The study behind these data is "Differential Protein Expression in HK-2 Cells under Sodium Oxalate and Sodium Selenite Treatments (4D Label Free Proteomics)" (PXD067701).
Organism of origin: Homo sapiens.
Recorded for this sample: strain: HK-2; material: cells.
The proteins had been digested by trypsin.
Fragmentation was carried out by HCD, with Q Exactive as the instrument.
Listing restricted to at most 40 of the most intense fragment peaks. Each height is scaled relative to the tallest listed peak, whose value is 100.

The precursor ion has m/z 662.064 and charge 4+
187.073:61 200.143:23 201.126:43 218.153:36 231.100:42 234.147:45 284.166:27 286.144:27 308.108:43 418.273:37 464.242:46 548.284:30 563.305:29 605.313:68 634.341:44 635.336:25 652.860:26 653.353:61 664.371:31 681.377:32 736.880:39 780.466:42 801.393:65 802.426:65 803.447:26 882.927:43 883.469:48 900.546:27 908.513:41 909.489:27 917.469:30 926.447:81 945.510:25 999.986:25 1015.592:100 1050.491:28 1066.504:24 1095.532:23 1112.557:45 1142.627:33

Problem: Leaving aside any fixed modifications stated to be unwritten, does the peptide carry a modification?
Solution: No reportable modification.

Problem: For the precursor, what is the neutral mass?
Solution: Take the m/z, subtract 1.00728, multiply what remains by 4, and you get 2644.227 Da.

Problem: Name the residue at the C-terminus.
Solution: K, that is, lysine.

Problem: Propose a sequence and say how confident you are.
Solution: GEVTEMFSYEESNPKDPAAVTESK
Confidence: 99%

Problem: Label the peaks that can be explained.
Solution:
  234.147 y2 +SK
  464.242 y4 +TE
  563.305 y5 +V
  634.341 y6 +A
  802.426 y8 +PA
  917.469 y9 +D
  1142.627 y11 +PK
  736.880 y14(2+) +ESN
  801.393 y15(2+) +E
  882.927 y16(2+) +Y
  926.447 y17(2+) +S
  999.986 y18(2+) +F
  187.073 b2 +GE
  286.144 b3 +V

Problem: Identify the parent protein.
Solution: Signal peptide peptidase (HM13, Q8TCT9), residues 338 to 361.

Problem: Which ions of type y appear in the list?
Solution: y2, y4, y5, y6, y8, y9, y11, y14, y15, y16, y17 and y18.

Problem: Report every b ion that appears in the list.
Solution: b2 and b3.